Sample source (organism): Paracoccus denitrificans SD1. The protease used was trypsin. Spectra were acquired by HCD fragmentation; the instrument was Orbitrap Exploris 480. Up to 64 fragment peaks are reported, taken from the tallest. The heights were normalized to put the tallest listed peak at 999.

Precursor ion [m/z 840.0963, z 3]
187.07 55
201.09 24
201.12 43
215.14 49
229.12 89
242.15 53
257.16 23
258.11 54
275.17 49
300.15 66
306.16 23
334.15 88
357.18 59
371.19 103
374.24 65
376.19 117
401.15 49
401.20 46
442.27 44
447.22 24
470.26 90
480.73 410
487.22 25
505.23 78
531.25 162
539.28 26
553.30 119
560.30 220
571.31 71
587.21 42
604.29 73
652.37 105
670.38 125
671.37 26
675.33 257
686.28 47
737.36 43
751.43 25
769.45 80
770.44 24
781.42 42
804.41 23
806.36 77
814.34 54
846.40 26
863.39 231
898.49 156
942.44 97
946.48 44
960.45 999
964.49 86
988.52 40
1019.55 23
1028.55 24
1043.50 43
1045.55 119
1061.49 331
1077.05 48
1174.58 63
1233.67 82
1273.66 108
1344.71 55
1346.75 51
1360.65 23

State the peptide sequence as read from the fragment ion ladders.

Since the precursor at m/z 840.0963 has charge 3+, its neutral mass is 2517.267 Da.

Series: y; read from: C-terminus; start: water plus a proton (19.018):
y2 275.17: +256.15 = a gap that could be K + Q
y3 374.24: +99.07 = V
y(n) 560.30: +186.06 = a gap that could be W, or A + D, or E + G
y(n) 675.33: +115.03 = D
y(n) 806.36: +131.03 = M
y(n) 863.39: +57.03 = G
y(n) 960.45: +97.06 = P
y(n) 1061.49: +101.04 = T
y(n) 1174.58: +113.09 = L/I
y(n) 1360.65: +186.07 = a gap that could be W, or A + D, or E + G
Taking the last y ion from MH+ leaves 1157.62 = an unread stretch

b series, read from the N-terminus, beginning at a proton (1.007):
b(n) 242.15: +241.14 = a gap that could be L/I + Q
b(n) 371.19: +129.04 = E
b(n) 470.26: +99.07 = V
b(n) 571.31: +101.05 = T
b(n) 670.38: +99.07 = V
b(n) 769.45: +99.07 = V
b(n) 898.49: +129.04 = E
b(n) 1045.55: +147.06 = F
b(n) 1273.66: +228.11 = a gap that could be D + L/I, or E + V, or M + P
b(n) 1344.71: +71.05 = A

Given the precursor mass, the b ion at 1045.55 and the y ion at 1360.65 break bonds that are 113.08 apart: L/I
Given the precursor mass, the b ion at 1273.66 and the y ion at 1360.65 break bonds that are 115.03 apart: D

Sequence with mass gaps: [gap 241.14]EVTVVEFLDALTPGMD[gap 186.06]V[gap 256.15]. Read L as L or I.

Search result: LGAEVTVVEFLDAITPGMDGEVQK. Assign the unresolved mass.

241.14 = LGA (calculated 241.143)
186.06 = GE (calculated 186.064)
256.15 = QK (calculated 256.154)
Whole peptide: calculated 2517.267 Da, measured 2517.267.

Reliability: near certain, 99%
Matched peaks: y9+ at 960.45 | y9++ at 480.73 | y10+ at 1061.49 | y6+ at 675.33 | y8+ at 863.39 | y5+ at 560.30 | y10++ at 531.25 | b9+ at 898.49 | b7+ at 670.38 | b6-H2O+ at 553.30 | b10+ at 1045.55 | int. VEF at 376.19 | b12+ at 1273.66 | b7-H2O+ at 652.37 | b4+ at 371.19 | y9-H2O+ at 942.44 | b5+ at 470.26 | int. EV at 229.12 | b8+ at 769.45 | int. EFLD at 505.23 | y7+ at 806.36 | b6+ at 571.31 | int. AEV at 300.15 | y3+ at 374.24 | y11+ at 1174.58 | int. EVQ at 357.18 | b13+ at 1344.71 | int. DA at 187.07 | int. GAE at 258.11 | b3+ at 242.15 | int. IT at 215.14 | y2+ at 275.17 | int. AEVT at 401.20 | a5+ at 442.27 | y14++ at 737.36 | int. VT at 201.12 | b8-H2O+ at 751.43 | int. FLDA at 447.22 | int. AE at 201.09 | y13+ at 1360.65 | y2-H2O+ at 257.16